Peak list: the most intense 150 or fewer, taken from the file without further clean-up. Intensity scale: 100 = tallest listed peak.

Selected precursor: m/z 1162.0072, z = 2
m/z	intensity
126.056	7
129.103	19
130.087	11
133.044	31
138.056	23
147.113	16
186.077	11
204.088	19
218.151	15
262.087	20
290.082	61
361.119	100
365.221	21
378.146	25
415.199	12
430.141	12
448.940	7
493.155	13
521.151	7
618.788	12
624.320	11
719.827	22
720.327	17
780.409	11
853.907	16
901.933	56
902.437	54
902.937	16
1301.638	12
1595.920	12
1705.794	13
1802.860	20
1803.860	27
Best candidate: C[+57.0215]EAC[+57.0215]PPGYSGPTHEGVGMAFAK
P(correct): 0.90
Formula: C99H147N27O32S3 | Calculated monoisotopic mass: 2321.9868 Da | Precursor error: +5.6 ppm | Matched intensity: 75% | Bonds covered: 10 of 21 | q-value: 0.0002 | Protein's organism: Equus caballus | Observed mass: 2322.000 Da | Residues whose order the peaks leave open: C1-E2, P6-S9, G10-E14, G15-V16, G17-A19
Identified fragments:
mz,ion
129.10,y1-H2O
130.09,y1-NH3
133.04,a1
147.11,y1
218.15,y2
262.09,a2
290.08,b2
361.12,b3
365.22,y3
415.20,int(PPGY)
493.16,a4
521.15,b4
624.32,y6
780.41,y8
901.93,y18(2+)
902.44,y18(2+)+i
902.94,y18(2+)+2i
1301.64,y13
1705.79,y17
1802.86,y18
1803.86,y18+i

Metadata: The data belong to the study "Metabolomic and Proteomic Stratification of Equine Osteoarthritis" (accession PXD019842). Organism: Equus caballus. Sample conditions: material: synovial fluid; extract: ProteoMiner depleted. The proteins had been digested by trypsin. The peptides were measured on Q Exactive.